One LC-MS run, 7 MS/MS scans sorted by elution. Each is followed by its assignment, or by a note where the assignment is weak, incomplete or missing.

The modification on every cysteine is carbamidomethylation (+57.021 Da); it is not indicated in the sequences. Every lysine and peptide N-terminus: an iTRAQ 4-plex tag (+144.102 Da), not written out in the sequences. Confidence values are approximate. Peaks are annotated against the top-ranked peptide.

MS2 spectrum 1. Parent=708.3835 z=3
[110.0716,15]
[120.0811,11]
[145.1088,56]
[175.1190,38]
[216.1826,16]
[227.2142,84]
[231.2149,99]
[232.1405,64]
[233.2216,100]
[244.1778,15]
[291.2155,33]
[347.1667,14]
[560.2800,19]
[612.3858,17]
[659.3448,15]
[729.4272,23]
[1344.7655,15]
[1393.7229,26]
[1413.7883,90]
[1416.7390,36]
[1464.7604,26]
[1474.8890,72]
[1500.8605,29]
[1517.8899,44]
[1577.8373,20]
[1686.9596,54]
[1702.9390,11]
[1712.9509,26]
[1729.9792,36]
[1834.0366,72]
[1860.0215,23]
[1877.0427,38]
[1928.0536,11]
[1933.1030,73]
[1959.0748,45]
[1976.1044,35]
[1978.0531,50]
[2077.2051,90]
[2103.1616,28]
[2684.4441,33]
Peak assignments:
* 175.12 = y1 +R
* 232.14 = y2 +G
* 347.17 = y3 +N(deam)
* 729.43 = y7
* 1344.77 = y11
* 1393.72 = b10
* 1464.76 = b11 +A
* 1577.84 = b12 +I
* 120.08 = imm. F
* 145.11 = tag ion
Rank 1: FQGTAELKDDAIVVN(deam)GR with an M+1 precursor (prob. 35%) or other (prob. 65%)

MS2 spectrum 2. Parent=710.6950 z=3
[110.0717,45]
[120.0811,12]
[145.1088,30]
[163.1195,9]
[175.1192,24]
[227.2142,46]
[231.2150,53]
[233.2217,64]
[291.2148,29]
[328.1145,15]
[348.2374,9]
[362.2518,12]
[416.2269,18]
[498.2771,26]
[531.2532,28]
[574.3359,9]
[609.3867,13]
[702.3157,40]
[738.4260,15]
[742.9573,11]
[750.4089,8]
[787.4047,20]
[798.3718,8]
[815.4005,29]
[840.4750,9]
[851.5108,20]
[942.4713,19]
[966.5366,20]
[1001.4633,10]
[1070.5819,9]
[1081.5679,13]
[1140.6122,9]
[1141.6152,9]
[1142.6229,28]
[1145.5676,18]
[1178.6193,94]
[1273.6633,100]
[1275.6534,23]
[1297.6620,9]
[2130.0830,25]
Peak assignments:
* 175.12 = y1 +R
* 609.39 = y5
* 738.43 = y6 +E
* 851.51 = y7 +I
* 966.54 = y8 +D
* 1081.57 = y9 +D
* 1178.62 = y10 +P
* 416.23 = b3 +VGD
* 531.25 = b4 +N(deam)
* 702.32 = b7 +GGG
* 815.40 = b8 +I
* 1297.66 = y11-H2O
* 798.37 = b8-NH3
* 787.40 = a8
* 2130.08 = parent
* 328.11 = internal-PDD
* 110.07 = imm. H
* 145.11 = tag ion
Rank 1: VGDN(deam)GGGIHPDDIELALHR (prob. 99%)
Molecular formula: C88[13C]3H144N27[15N]O31
Precursor mass error: +0.4 ppm
Protein: DNA mismatch repair protein MutL (mutL, Q5F8M6)
Taxon: Neisseria gonorrhoeae
Order not fixed by the main ion series: V1-D3, L15-H18

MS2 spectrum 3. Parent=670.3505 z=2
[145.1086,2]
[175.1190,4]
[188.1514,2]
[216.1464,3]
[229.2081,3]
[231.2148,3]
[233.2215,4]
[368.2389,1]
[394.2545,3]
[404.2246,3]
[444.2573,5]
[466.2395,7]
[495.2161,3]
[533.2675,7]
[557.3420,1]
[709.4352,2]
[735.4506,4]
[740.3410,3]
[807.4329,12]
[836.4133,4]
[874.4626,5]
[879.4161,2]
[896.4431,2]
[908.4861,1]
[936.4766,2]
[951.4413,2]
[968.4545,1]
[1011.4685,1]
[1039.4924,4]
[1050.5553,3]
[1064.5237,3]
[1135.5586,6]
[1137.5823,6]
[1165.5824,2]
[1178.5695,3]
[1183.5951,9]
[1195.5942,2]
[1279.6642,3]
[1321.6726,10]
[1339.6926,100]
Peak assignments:
* 175.12 = y1 +R
* 404.22 = y4 +AAS
* 533.27 = y5 +E
* 874.46 = y8 +LID
* 1011.47 = y9 +D(na)
* 216.15 = b1 +A
* 466.24 = b3 +ID(na)
* 807.43 = b6 +LID
* 936.48 = b7 +E
* 1165.58 = b10 +AAS
* 188.15 = a1
* 908.49 = a7
* 1137.58 = a10
* 1339.69 = parent
* 145.11 = tag ion
Rank 1: AIDLIDEAASR + a sodium ion in place of a proton (+21.982 Da) (site open) (prob. 90%)

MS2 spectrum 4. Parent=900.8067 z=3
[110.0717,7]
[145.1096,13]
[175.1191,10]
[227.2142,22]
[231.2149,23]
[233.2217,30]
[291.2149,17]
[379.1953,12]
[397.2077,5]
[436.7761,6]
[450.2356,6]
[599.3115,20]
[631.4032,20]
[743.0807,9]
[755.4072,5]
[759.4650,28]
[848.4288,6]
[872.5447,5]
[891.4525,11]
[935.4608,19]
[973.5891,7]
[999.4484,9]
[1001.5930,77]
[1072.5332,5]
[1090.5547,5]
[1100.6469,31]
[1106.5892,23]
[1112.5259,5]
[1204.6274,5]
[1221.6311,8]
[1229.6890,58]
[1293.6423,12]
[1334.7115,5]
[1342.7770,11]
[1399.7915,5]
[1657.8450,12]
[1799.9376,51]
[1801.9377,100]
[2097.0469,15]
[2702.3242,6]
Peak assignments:
* 999.45 = y9
* 1112.53 = y10 +I
* 631.40 = b3 +VKD
* 759.47 = b4 +Q
* 872.54 = b5 +I
* 436.78 = b5^2+
* 1001.59 = b6 +E
* 1100.65 = b7 +V
* 1229.69 = b8 +E
* 1342.78 = b9 +L
* 1399.79 = b10 +G
* 848.43 = y8-CH4SO
* 935.46 = y9-CH4SO
* 1293.64 = y13-CH4SO
* 973.59 = a6
* 145.11 = tag ion
Rank 1: VKDQIEVELGSTISGSRPTFTM(ox) with an M+1 precursor (prob. 90%)
Molecular formula: C111[13C]6H195N29[15N]2O39S
Protein: Pilus assembly protein PilZ (E8M63_00705, A0A1D3E8D6)
Taxon: Neisseria gonorrhoeae
Order not fixed by the main ion series: V1-D3, S11-T12, S14-M22

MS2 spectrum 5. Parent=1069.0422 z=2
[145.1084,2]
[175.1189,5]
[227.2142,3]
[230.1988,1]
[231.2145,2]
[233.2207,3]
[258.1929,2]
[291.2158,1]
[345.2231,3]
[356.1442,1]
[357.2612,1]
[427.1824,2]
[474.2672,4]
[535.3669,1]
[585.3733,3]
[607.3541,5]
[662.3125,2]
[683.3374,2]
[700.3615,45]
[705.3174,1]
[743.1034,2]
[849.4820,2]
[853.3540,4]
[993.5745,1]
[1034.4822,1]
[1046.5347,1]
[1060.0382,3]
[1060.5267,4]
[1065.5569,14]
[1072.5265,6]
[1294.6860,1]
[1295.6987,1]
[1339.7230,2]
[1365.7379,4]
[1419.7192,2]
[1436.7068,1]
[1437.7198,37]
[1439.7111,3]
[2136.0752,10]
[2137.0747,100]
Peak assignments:
* 175.12 = y1 +R
* 345.22 = y3 +AV
* 474.27 = y4 +E
* 700.36 = y6 +PE
* 1072.53 = y10
* 258.19 = b1 +L
* 357.26 = b2 +V
* 607.35 = b4 +LD(na)
* 849.48 = b6 +IE
* 1065.56 = b8 +TD
* 1437.72 = b12
* 683.34 = y6-NH3
* 1419.72 = b12-H2O
* 230.20 = a1
* 1060.04 = parent-H2O^2+
* 1060.53 = parent-NH3^2+
* 2137.07 = parent
* 356.14 = internal-PEE
* 427.18 = internal-PEEA
* 145.11 = tag ion
Rank 1: LVLDIETDGSIDPEEAVR, carrying a sodium ion in place of a proton (+21.982 Da) at an undetermined site (prob. 90%)
Protein: DNA-directed RNA polymerase subunit alpha (rpoA, Q5F5V2)
Taxon: Neisseria gonorrhoeae

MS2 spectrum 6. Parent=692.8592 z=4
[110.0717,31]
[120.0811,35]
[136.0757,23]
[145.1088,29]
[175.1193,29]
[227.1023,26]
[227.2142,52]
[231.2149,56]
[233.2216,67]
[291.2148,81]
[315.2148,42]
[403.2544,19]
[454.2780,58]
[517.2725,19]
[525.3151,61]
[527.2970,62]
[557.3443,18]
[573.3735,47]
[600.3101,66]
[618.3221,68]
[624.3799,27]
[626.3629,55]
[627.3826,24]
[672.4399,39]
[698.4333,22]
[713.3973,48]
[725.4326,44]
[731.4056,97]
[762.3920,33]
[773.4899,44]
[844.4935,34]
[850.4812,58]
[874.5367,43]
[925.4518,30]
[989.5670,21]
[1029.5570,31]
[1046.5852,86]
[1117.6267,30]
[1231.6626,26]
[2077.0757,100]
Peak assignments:
* 291.21 = y1 +K
* 454.28 = y2 +Y
* 525.32 = y3 +A
* 624.38 = y4 +V
* 850.48 = y6 +PE
* 315.21 = b2 +GL
* 527.30 = b4 +PN(deam)
* 626.36 = b5 +V
* 725.43 = b6 +V
* 110.07 = imm. H
* 120.08 = imm. F
* 136.08 = imm. Y
* 145.11 = tag ion
Rank 1: GLPN(deam)VVVFDTSFHQTMPEVAYK (prob. 90%)
Molecular formula: C122[13C]6H194N28[15N]2O36S
Precursor mass error: -2.1 ppm
Order not fixed by the main ion series: G1-L2, P3-N4, V7-M16, P17-E18

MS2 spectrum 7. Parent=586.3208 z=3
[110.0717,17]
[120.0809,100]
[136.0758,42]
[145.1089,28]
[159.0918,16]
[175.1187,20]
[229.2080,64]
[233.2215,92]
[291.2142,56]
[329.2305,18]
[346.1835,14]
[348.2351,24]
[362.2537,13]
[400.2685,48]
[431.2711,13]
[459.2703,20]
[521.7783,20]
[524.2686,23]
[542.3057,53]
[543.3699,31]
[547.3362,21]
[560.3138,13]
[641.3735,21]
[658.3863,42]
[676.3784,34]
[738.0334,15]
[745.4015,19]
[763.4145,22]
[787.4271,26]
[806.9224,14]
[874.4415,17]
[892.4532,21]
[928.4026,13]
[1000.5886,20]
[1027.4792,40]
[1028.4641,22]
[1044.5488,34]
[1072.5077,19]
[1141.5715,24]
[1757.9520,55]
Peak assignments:
* 175.12 = y1 +R
* 658.39 = y6
* 787.43 = y7 +E
* 346.18 = b2 +SN
* 459.27 = b3 +L
* 560.31 = b4 +T
* 542.31 = b4-H2O
* 641.37 = b5-H2O
* 431.27 = a3
* 120.08 = imm. F
* 136.08 = imm. Y
* 145.11 = tag ion
Rank 1: SNLTVYFEN(deam)GVLVR with an M+1 precursor (prob. 55%) or other (prob. 45%)

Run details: Taxonomy: Neisseria gonorrhoeae. The study compares the whole-cell proteomes of three extended-spectrum cephalosporin-resistant Neisseria gonorrhoeae clinical isolates with the susceptible reference strain ATCC 49226 to explore resistance mechanisms. All four strains were labelled with iTRAQ 4plex, mixed, and fractionated by high-pH reversed-phase chromatography before low-pH nano-LC-MS/MS. Sample details: material: cells; medium: GC agar; time: 20 h growth; extract: whole-cell lysate, tryptic peptides; itraq channels: reference strain ATCC 49226 (114) and three cephalosporin-resistant clinical isolates (115, 116, 117). The digest was prepared with trypsin. Measurements were performed with Q Exactive as the instrument.